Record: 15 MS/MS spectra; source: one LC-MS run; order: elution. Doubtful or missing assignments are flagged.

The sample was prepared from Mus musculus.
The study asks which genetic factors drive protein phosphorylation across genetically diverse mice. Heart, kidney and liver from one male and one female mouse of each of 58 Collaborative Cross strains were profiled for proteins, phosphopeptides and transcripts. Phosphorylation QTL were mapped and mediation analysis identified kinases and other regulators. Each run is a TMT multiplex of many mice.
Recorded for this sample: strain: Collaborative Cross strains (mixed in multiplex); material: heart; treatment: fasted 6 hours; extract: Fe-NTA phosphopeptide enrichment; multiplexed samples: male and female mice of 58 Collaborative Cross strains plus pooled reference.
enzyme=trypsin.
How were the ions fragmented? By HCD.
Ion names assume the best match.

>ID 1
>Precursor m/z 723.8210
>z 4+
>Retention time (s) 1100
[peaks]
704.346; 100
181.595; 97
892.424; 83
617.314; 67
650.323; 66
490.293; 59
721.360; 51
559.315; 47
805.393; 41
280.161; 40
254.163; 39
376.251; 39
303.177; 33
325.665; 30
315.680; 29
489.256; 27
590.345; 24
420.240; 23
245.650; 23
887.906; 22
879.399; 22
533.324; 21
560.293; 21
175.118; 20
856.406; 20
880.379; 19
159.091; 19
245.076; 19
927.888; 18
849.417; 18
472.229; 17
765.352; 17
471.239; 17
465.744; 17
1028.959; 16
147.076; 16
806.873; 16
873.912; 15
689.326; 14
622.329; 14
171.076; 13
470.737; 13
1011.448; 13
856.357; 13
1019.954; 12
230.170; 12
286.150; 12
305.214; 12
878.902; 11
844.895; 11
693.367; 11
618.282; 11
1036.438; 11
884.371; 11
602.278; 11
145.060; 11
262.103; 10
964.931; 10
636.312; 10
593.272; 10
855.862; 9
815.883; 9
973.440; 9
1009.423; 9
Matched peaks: y1 +R (175.118), y3 +GA (303.177), y4 +W (489.256), y5 +A (560.293), y6 +G (617.314), y7 +S (704.346), y8 +T (805.393), y9 +S (892.424), b1 +[TMTpro]-A (376.251), b2 +N (490.293), b3 +C[Carbamidomethyl] (650.323), b4 +A (721.360), b5 +Q (849.417), b9²⁺ (689.326), y3-NH3 (286.150), y4-NH3 (472.229), y19-H3PO4²⁺ (973.440), b12-H3PO4²⁺ (815.883), b12-H2O²⁺ (855.862), b12-NH3²⁺ (856.357), b13-H2O²⁺ (884.371), b14-H3PO4²⁺ (887.906), b14-H2O²⁺ (927.888), a3 (622.329), a4 (693.367), int SG (145.060), immonium W (159.091), cleaved tag (305.214)
Peptide call: [TMTpro]-ANC[Carbamidomethyl]AQEENRS[Phospho]PSGSQSTSGAWGAR
Confidence in the match: 70%
Competing matches: [TMTpro]-ANC[Carbamidomethyl]AQEENRSPS[Phospho]GSQSTSGAWGAR [20%]; [TMTpro]-ANC[Carbamidomethyl]AQEENRSPSGS[Phospho]QSTSGAWGAR [10%]

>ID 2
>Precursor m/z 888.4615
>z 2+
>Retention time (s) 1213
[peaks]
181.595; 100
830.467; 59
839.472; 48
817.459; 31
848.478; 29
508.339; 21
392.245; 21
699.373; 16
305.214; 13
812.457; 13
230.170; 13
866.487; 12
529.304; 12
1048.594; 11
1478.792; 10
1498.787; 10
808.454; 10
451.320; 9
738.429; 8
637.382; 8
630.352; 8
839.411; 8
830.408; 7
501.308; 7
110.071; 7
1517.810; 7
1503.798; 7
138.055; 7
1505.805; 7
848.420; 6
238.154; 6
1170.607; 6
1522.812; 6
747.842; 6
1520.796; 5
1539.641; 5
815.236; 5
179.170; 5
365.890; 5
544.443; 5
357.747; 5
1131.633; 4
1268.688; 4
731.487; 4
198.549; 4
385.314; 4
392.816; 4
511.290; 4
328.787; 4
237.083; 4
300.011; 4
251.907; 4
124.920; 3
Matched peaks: y1 +K[TMTpro] (451.320), y2 +G (508.339), y3 +E (637.382), y4 +T (738.429), y5 +Q (866.487), b1 +[TMTpro]-S (392.245), b2 +H (529.304), b3 +T (630.352), y5-H2O (848.478), y7-H3PO4 (1048.594), b2-H2O (511.290), b4-H3PO4 (699.373), b5-H3PO4 (812.457), b8-H3PO4 (1170.607), a2 (501.308), p-H3PO4²⁺ (839.472), immonium H (110.071), cleaved tag (305.214)
Peptide call: [TMTpro]-SHTS[Phospho]IQTEGK[TMTpro]
Confidence in the match: 98%
Competing matches: none close
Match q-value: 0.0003

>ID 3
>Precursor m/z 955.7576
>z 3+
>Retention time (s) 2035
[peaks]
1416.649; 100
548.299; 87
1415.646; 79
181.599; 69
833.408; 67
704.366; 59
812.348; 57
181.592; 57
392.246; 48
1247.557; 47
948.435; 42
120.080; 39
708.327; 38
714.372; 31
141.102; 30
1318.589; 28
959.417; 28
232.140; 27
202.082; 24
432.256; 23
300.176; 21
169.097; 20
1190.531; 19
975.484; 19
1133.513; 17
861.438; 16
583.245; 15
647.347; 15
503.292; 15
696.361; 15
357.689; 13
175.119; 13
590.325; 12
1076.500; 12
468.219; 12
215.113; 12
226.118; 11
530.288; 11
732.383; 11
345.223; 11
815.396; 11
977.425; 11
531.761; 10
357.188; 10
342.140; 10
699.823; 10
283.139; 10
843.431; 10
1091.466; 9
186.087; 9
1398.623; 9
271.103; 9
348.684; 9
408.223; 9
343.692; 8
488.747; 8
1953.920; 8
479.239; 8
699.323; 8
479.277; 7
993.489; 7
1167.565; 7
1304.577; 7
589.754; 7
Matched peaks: y1 +R (175.119), y2 +G (232.140), y3 +L (345.223), y4 +S (432.256), y5 +A (503.292), y6 +S (590.325), y7 +G (647.347), y8 +G (704.366), y9 +E (833.408), y10 +D (948.435), y11 +Q (1076.500), y12 +G (1133.513), y13 +G (1190.531), y14 +G (1247.557), y15 +A (1318.589), y16 +P (1415.646), y16²⁺ (708.327), b1 +[TMTpro]-S (392.246), b2 +S (479.277), b6 (977.425), b7 +N (1091.466), y2-NH3 (215.113), y9-H2O (815.396), y16-NH3 (1398.623), y16-H2O²⁺ (699.323), b3-H3PO4 (548.299), b5-H3PO4 (732.383), b5-H2O (812.348), b6-H2O (959.417), b7-H3PO4 (993.489), b9-H3PO4 (1167.565), int AP-CO (141.102), int AP (169.097), int GQ (186.087), int NS (202.082), int GAP (226.118), int GGAP (283.139), int PAGGGQ (468.219), immonium F (120.080), y16-H2O²⁺ M+1 (699.823), y16 M+1 (1416.649)
Peptide call: [TMTpro]-SSS[Phospho]PSFNSSGGAPAGGGQDEGGSASLGR
Confidence in the match: 98%
Competing matches: none close
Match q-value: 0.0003

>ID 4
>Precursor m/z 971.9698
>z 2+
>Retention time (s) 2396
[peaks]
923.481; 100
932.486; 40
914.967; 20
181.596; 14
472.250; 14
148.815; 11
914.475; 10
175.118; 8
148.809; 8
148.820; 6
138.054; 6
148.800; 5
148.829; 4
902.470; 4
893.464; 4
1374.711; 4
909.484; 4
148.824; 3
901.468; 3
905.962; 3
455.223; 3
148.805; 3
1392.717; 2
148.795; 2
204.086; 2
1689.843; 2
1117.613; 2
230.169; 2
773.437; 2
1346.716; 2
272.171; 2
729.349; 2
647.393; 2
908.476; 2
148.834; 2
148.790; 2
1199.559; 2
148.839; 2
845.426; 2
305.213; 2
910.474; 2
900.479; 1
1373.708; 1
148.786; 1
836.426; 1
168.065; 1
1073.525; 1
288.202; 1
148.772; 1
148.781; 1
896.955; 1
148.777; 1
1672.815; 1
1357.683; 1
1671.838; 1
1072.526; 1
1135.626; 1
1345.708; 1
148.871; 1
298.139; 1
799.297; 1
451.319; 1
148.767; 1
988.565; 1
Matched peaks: y1 +R (175.118), y4 +PAE (472.250), y6 +QE (729.349), y9 +LTE (1072.526), b2 +[TMTpro]-WR (647.393), y4-NH3 (455.223), b4-H3PO4 (773.437), b9-H3PO4 (1373.708), cleaved tag (305.213), y9 M+1 (1073.525)
Peptide call: [TMTpro]-WRGS[Phospho]LTEQEPAER
Confidence in the match: 90%
Competing matches: none close
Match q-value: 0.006

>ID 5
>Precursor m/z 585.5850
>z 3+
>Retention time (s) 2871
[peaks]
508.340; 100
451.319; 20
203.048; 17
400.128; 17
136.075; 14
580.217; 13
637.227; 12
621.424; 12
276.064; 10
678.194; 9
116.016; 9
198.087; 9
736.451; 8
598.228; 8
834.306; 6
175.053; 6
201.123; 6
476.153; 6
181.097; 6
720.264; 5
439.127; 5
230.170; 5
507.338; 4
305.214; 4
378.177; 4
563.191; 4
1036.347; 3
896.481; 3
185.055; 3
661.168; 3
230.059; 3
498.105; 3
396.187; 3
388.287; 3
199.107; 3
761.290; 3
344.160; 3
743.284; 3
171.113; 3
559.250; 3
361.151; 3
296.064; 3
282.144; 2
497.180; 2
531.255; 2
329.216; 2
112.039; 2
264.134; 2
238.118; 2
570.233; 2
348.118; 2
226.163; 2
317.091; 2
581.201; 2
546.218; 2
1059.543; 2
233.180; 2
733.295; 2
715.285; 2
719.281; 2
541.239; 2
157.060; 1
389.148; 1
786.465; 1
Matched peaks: y1 +K[TMTpro] (451.319), y1²⁺ (226.163), y2 +G (508.340), y3 +L (621.424), y4 +D (736.451), y5 +C[Carbamidomethyl] (896.481), y6 +Y (1059.543), b1 +[Acetyl]-C[Carbamidomethyl] (203.048), b2 +N (317.091), b3 +T[Phospho] (498.105), b3-H3PO4 (400.128), b4-H3PO4 (497.180), b5-H3PO4 (598.228), b5-H2O (678.194), b6-H3PO4 (761.290), b8-H3PO4 (1036.347), a1 (175.053), int LG (171.113), int PT-H2O (181.097), int PT (199.107), int C[Carbamidomethyl]D (276.064), int NT[Phospho] (296.064), int C[Carbamidomethyl]DL (389.148), int YC[Carbamidomethyl]D (439.127), int PTYC[Carbamidomethyl]D (637.227), immonium Y (136.075), cleaved tag (305.214)
Peptide call: [Acetyl]-C[Carbamidomethyl]NT[Phospho]PTYC[Carbamidomethyl]DLGK[TMTpro]
Confidence in the match: 99%
Competing matches: none close
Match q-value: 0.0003

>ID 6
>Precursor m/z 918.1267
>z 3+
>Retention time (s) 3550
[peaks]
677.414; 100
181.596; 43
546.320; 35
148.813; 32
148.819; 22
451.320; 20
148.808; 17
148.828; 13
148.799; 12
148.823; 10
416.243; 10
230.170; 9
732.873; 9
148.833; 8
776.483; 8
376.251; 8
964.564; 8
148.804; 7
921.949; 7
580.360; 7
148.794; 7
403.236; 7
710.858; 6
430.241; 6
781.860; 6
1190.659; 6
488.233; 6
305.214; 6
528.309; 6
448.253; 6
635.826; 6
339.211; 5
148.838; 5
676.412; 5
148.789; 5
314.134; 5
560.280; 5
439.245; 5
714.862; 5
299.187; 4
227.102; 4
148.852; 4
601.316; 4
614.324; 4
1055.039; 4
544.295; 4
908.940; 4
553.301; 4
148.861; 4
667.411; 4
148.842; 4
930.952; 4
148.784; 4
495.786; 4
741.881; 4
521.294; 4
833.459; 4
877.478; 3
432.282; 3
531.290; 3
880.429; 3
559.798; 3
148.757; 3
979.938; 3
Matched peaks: y1 +K[TMTpro] (451.320), y2 +E (580.360), y3 +P (677.414), y3²⁺ (339.211), y4 +V (776.483), y6 +ST (964.564), y8 +PE (1190.659), y17²⁺ (1055.039), b1 +[TMTpro]-A (376.251), b6²⁺ (488.233), b12²⁺ (781.860), b3-H3PO4 (546.320), b6-H3PO4 (877.478), b6-H3PO4²⁺ (439.245), b7-H3PO4²⁺ (495.786), b8-H3PO4²⁺ (553.301), b12-H3PO4²⁺ (732.873), b16-H2O²⁺ (979.938), int PE (227.102), int PES (314.134), int PPHLD (560.280), cleaved tag (305.214)
Peptide call: [TMTpro]-ATS[Phospho]PPHLDGTSNPESTVPEK[TMTpro]
Confidence in the match: 95%
Competing matches: none close

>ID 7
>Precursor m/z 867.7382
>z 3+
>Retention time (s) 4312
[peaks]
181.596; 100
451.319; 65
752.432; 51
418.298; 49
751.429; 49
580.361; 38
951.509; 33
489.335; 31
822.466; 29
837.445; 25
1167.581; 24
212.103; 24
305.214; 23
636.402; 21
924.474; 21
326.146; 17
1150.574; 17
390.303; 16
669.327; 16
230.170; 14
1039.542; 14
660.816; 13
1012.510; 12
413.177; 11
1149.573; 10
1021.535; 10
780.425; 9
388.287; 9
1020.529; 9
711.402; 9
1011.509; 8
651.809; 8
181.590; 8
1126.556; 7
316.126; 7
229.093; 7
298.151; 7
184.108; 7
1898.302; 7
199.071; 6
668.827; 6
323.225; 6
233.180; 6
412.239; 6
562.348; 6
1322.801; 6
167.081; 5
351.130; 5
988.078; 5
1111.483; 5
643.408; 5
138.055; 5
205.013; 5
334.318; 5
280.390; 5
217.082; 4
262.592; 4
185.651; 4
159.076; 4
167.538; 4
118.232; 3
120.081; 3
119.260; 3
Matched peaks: y1 +K[TMTpro] (451.319), y2 +E (580.361), y3 +M (711.402), b1 +[TMTpro]-I (418.298), b2 +A (489.335), b3 +F (636.402), b4 +D (751.429), b5 +A (822.466), b6 +E (951.509), b8 +SE (1167.581), y2-H2O (562.348), y4-H3PO4 (780.425), y5-H3PO4 (837.445), y6-H3PO4 (924.474), y7-H3PO4 (1011.509), y10-H3PO4²⁺ (668.827), b7-H2O (1020.529), b8-H2O (1149.573), a1 (390.303), int PN-CO (184.108), int ES-H2O (199.071), int PN (212.103), int ES (217.082), int NN (229.093), int NNS (316.126), int PNN (326.146), int PNNS (413.177), immonium F (120.081), cleaved tag (305.214), b7-H2O M+1 (1021.535)
Peptide call: [TMTpro]-IAFDAESEPNNSSGS[Phospho]MEK[TMTpro]
Confidence in the match: 95%
Competing matches: none close

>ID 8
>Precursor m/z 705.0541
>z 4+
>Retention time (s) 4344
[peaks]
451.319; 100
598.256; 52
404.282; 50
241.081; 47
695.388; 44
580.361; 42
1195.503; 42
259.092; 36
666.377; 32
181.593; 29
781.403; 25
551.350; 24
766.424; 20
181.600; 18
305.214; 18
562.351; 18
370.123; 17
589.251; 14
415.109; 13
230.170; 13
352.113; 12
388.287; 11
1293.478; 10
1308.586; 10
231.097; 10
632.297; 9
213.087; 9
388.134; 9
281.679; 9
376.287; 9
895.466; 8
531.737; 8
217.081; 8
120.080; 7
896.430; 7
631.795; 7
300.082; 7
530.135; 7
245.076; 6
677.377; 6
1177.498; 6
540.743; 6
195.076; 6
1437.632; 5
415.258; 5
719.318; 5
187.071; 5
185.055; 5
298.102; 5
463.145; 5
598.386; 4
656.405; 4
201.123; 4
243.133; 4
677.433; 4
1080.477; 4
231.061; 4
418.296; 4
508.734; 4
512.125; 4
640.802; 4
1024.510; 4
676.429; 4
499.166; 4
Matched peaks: y1 +K[TMTpro] (451.319), y2 +E (580.361), y3 +D (695.388), y4 +A (766.424), y5 +E (895.466), y6 +E (1024.510), b1 +[TMTpro]-V (404.282), b2 +F (551.350), b3 +D (666.377), b4 +D (781.403), b5 +D (896.430), b8 +S[Phospho]DD (1293.478), y2-H2O (562.351), y2-H2O²⁺ (281.679), y3-H2O (677.377), b7-H3PO4 (1080.477), b8-H3PO4 (1195.503), b9-H3PO4 (1308.586), b10-H3PO4 (1437.632), a1 (376.287), int AD (187.071), int DE-CO (217.081), int DD (231.061), int EE-CO (231.097), int EE-H2O (241.081), int IE (243.133), int DE (245.076), int EE (259.092), int EEE-H2O (370.123), int EEE (388.134), immonium F (120.080), cleaved tag (305.214)
Peptide call: [TMTpro]-VFDDDS[Phospho]DDIEEEEEADEK[TMTpro]
Confidence in the match: 99%
Competing matches: none close
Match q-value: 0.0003

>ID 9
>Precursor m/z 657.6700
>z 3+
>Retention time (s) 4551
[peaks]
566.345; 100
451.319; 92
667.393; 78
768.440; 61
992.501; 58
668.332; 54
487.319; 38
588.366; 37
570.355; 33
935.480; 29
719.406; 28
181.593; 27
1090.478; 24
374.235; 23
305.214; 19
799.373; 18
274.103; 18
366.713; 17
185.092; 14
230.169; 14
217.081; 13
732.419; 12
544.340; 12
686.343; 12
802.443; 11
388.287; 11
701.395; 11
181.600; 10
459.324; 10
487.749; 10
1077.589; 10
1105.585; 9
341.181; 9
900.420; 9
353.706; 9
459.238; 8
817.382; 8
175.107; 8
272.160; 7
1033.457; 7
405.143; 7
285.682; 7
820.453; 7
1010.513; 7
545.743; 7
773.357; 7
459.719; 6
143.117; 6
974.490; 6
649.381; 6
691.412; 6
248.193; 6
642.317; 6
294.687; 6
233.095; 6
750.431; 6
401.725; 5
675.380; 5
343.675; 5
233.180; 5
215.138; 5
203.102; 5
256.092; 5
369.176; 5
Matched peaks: y1 +K[TMTpro] (451.319), y2 +D (566.345), y3 +T (667.393), y4 +T (768.440), b3 +[TMTpro]-S[Phospho]IT (686.343), b4 +M (817.382), b6 +TD (1033.457), b7 +G (1090.478), y3-H2O (649.381), y4-H2O (750.431), b2-H3PO4 (487.319), b3-H3PO4 (588.366), b3-H2O (668.332), b4-H3PO4 (719.406), b4-H2O (799.373), b5-H3PO4 (820.453), b5-H2O (900.420), b6-H3PO4 (935.480), b7-H3PO4 (992.501), b8-H3PO4 (1105.585), int TT-CO (175.107), int TT-H2O (185.092), int TT (203.102), int IT (215.138), int TD (217.081), int TM (233.095), int TDG-H2O (256.092), int GLT (272.160), int TDG (274.103), int MTDG (405.143), cleaved tag (305.214)
Peptide call: [TMTpro]-S[Phospho]ITMTDGLTTDK[TMTpro]
Confidence in the match: 99%
Competing matches: none close

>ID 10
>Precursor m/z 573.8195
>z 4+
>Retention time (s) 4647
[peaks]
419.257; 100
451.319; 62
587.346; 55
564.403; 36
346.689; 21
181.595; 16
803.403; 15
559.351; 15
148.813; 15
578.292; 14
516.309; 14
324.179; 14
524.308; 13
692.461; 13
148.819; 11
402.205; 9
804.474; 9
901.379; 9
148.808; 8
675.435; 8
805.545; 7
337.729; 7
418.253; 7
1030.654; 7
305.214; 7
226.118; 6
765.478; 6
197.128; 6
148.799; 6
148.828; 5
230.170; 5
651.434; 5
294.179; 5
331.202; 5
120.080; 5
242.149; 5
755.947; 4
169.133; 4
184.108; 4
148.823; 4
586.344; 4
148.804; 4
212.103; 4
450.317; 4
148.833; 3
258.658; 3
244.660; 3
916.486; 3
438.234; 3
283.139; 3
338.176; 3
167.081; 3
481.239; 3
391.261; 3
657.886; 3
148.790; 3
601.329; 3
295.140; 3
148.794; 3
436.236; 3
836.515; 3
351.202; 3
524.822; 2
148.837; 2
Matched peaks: y1 +K[TMTpro] (451.319), y2 +I (564.403), y3 +Q (692.461), y4 +L (805.545), y6 +PQ (1030.654), b1 +[TMTpro]-N (419.257), b2 +P (516.309), b3 +A (587.346), y3-NH3 (675.435), y10-H3PO4²⁺ (657.886), y12-H3PO4²⁺ (755.947), y13-H3PO4²⁺ (804.474), a1 (391.261), a3 (559.351), int PV-CO (169.133), int PV (197.128), int PQ (226.118), int QL (242.149), int PPV (294.179), int PPVG (351.202), int PPVGS (438.234), cleaved tag (305.214)
Peptide call: [TMTpro]-NPAPPVGSAS[Phospho]PQLQIK[TMTpro]
Confidence in the match: 50%
Competing matches: [TMTpro]-NPAPPVGS[Phospho]ASPQLQIK[TMTpro] [45%]

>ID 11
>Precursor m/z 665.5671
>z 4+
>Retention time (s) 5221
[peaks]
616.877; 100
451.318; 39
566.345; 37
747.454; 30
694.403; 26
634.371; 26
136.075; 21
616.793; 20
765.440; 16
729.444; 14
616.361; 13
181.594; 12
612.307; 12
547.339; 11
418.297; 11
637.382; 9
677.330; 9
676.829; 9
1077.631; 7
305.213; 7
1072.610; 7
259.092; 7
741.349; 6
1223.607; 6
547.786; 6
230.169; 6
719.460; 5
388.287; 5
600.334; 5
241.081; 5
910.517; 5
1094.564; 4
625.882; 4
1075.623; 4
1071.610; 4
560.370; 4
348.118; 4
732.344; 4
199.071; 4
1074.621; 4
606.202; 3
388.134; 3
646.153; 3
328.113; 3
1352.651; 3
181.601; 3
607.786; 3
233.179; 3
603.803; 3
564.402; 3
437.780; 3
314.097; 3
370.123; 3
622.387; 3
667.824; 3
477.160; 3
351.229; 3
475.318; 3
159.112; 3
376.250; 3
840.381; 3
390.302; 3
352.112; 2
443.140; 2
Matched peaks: y1 +K[TMTpro] (451.318), y2 +D (566.345), y3 +A (637.382), y4 +G (694.403), y5 +A (765.440), b1 +[TMTpro]-L (418.297), b2 +E (547.339), b3 +S (634.371), b4 +L (747.454), b5 +Y (910.517), b3-H2O (616.361), b4-H2O (729.444), b7-H3PO4 (1094.564), b8-H3PO4 (1223.607), b9-H3PO4 (1352.651), a1 (390.302), a4 (719.460), int EE-H2O (241.081), int EE (259.092), int EEE-H2O (370.123), int EEE (388.134), immonium Y (136.075), cleaved tag (305.213)
Peptide call: [TMTpro]-LESLYS[Phospho]DEEEESVAGADK[TMTpro]
Confidence in the match: 99%
Competing matches: none close
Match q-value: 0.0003

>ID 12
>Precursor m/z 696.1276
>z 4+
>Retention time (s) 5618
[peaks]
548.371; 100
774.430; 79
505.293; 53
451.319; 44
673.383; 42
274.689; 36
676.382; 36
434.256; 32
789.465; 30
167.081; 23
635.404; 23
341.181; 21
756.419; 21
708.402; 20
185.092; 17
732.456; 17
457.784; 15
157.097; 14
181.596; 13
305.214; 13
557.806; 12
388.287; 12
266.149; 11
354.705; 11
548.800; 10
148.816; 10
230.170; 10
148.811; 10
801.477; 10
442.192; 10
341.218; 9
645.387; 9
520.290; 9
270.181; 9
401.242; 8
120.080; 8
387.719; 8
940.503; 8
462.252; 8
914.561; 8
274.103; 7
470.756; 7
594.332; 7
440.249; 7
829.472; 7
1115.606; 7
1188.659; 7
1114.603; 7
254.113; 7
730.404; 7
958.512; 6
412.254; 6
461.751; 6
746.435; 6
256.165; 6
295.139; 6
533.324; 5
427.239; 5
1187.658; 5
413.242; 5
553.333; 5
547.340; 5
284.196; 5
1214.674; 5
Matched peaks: y1 +K[TMTpro] (451.319), y2 +P (548.371), y2²⁺ (274.689), y3 +S (635.404), y4 +P (732.456), b1 +[TMTpro]-E (434.256), b2 +A (505.293), b4 +PA (673.383), b5 +T (774.430), b7 +PS (958.512), b9 +VG (1114.603), y5-H3PO4 (801.477), y5-H3PO4²⁺ (401.242), y6-H3PO4 (914.561), y6-H3PO4²⁺ (457.784), y9-H3PO4 (1187.658), y9-H3PO4²⁺ (594.332), b5-H2O (756.419), b7-H2O (940.503), a4 (645.387), a5 (746.435), int VG (157.097), int PS-H2O (167.081), int PS (185.092), int VGV (256.165), int GVI (270.181), int SGE (274.103), int VIA (284.196), int APAT (341.181), int GVIA (341.218), int PSVGV (440.249), int PSVGVI (553.333), cleaved tag (305.214), b9 M+1 (1115.606), y9-H3PO4 M+1 (1188.659)
Peptide call: [TMTpro]-EAPATPSVGVIAVSGEIS[Phospho]PSPK[TMTpro]
Confidence in the match: 99%
Competing matches: none close

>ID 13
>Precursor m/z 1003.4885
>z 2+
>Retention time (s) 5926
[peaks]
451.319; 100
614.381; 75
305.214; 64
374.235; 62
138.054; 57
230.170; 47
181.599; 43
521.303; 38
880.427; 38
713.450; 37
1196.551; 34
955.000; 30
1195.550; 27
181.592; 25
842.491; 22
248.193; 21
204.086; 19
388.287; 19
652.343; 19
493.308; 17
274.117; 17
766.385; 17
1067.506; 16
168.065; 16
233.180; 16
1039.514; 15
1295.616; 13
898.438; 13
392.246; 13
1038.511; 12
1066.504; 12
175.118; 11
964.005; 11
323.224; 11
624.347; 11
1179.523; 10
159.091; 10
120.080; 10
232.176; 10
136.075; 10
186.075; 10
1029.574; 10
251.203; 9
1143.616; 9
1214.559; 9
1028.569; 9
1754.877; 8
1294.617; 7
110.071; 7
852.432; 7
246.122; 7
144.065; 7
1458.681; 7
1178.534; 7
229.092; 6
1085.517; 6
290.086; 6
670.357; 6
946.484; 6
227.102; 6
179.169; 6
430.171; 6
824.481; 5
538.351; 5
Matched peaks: y1 +K[TMTpro] (451.319), y2 +Y (614.381), y3 +V (713.450), y4 +E (842.491), y5 +W (1028.569), y4-H2O (824.481), b2-H3PO4 (521.303), b3-H3PO4 (652.343), b4-H3PO4 (766.385), b5-H3PO4 (880.427), b6-H3PO4 (1066.504), b7-H3PO4 (1195.550), b8-H3PO4 (1294.617), int NWE (430.171), immonium F (120.080), immonium Y (136.075), immonium W (159.091), cleaved tag (305.214), y5 M+1 (1029.574), b7-H3PO4 M+1 (1196.551)
Peptide call: [TMTpro]-S[Phospho]FMNNWEVYK[TMTpro]
Confidence in the match: 99%
Competing matches: none close

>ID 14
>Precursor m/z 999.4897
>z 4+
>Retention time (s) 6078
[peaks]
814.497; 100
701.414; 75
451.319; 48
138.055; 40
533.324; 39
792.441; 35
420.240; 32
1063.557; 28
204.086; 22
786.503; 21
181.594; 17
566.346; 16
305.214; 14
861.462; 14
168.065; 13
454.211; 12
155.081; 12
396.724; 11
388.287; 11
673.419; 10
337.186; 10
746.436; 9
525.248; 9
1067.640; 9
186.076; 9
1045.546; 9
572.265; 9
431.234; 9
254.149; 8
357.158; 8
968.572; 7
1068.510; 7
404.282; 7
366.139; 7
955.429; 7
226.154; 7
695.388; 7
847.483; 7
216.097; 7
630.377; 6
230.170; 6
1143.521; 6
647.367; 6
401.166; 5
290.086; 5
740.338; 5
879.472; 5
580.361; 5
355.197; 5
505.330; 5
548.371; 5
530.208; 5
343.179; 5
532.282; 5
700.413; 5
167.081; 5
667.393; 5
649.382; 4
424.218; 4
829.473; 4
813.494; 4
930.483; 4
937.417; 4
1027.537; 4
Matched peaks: y1 +K[TMTpro] (451.319), y2 +D (566.346), y3 +E (695.388), y4 +P (792.441), y4²⁺ (396.724), y5 +S (879.472), y7 +PS (1063.557), y7²⁺ (532.282), b1 +[TMTpro]-D (420.240), b2 +L (533.324), b3 +P (630.377), b4 +A (701.414), b5 +I (814.497), b7 +PG (968.572), b8 +V (1067.640), y5-H2O (861.462), y5-H2O²⁺ (431.234), y7-H2O (1045.546), a2 (505.330), a4 (673.419), a5 (786.503), int PG (155.081), int SQ (216.097), int PGV (254.149), int PGVT (355.197), int PMQ (357.158), int PTSD (401.166), int PPMQ (454.211), int PPMQA (525.248), int PTSDE (530.208), cleaved tag (305.214)
Peptide call: [TMTpro]-DLPAIPGVTS[Phospho]PTSDEPPMQASQSQLPSSPEDK[TMTpro]
Confidence in the match: 50%
Competing matches: [TMTpro]-DLPAIPGVTSPTSDEPPMQASQSQLPSS[Phospho]PEDK[TMTpro] [15%]; [TMTpro]-DLPAIPGVT[Phospho]SPTSDEPPMQASQSQLPSSPEDK[TMTpro] [5%]; [TMTpro]-DLPAIPGVTSPTS[Phospho]DEPPMQASQSQLPSSPEDK[TMTpro] [5%]

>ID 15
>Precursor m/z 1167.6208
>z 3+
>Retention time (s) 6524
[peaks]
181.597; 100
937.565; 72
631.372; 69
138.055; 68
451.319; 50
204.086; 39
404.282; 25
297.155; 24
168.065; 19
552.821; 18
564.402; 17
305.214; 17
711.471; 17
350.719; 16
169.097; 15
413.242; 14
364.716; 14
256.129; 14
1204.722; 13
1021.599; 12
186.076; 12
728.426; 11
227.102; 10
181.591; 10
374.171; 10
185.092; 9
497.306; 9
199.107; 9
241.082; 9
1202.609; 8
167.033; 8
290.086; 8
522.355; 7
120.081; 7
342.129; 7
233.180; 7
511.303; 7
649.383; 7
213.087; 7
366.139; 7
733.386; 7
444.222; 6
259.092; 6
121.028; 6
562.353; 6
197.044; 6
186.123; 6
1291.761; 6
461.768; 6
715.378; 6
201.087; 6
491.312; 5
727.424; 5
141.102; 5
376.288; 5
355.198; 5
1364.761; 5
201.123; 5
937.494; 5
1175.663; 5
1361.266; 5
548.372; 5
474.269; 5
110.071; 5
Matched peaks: y1 +K[TMTpro] (451.319), y2 +L (564.402), y3 +F (711.471), y5 +PE (937.565), y8 +PAV (1204.722), y9 +S (1291.761), b1 +[TMTpro]-V (404.282), b2 +S (491.312), b3 +A (562.353), b4-H3PO4 (631.372), b5-H3PO4 (728.426), b8-H3PO4 (1021.599), b9-H2O (1202.609), a1 (376.288), int SPA (256.129), int PAQ (297.155), int VSPA (355.198), int PEF (374.171), int PAQF (444.222), immonium F (120.081), cleaved tag (305.214)
Peptide call: [TMTpro]-VSAS[Phospho]PPPVTASTPAQFTSVSPAVPEFLK[TMTpro]
Confidence in the match: 90%
Competing matches: none close